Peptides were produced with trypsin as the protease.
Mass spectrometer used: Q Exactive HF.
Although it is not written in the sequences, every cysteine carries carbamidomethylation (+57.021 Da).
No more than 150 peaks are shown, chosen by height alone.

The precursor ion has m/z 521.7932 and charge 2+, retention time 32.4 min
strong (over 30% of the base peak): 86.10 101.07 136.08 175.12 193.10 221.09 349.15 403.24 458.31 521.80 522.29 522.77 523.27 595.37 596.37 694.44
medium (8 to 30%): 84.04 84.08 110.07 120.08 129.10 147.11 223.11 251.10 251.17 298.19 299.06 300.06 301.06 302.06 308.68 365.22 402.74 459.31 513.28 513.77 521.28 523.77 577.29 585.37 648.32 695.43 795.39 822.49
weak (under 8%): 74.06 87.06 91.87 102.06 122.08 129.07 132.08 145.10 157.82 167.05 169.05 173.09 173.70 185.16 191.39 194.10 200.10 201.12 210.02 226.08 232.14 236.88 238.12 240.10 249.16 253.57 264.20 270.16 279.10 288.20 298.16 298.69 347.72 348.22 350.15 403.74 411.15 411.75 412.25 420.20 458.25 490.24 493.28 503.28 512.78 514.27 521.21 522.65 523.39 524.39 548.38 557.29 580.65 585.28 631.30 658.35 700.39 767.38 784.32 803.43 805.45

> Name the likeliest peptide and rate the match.
GYQVHGIIR, probability 99%

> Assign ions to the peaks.
595.37: y(5), 522.29: precursor²⁺+i, 521.80: precursor²⁺, 101.07: imm Q, 86.10: imm L/I, 694.44: y(6), 193.10: a(2), 136.08: imm Y, 458.31: y(4), 349.15: b(3), 403.24: y(7)-NH3²⁺, 221.09: b(2), 175.12: y(1), 596.37: y(5)+i, 298.19: y(5)²⁺, 110.07: imm H, 822.49: y(7), 513.28: precursor-NH3²⁺, 84.04: imm Q-NH3, 459.31: y(4)+i, 512.78: precursor-H2O²⁺, 411.75: y(7)²⁺, 288.20: y(2), 557.29: a(5), 585.28: b(5), 194.10: a(2)+i, 298.69: y(5)²⁺+i, 493.28: y(8)²⁺, 347.72: y(6)²⁺, 403.74: y(7)-NH3²⁺+i, 350.15: b(3)+i

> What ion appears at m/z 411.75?
The annotation at m/z 411.75 is y(7)²⁺, which stands for the last 7 residues (QVHGIIR), charge 2+.

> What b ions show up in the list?
b2, b3 and b5.

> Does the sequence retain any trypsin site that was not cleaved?
Zero missed sites.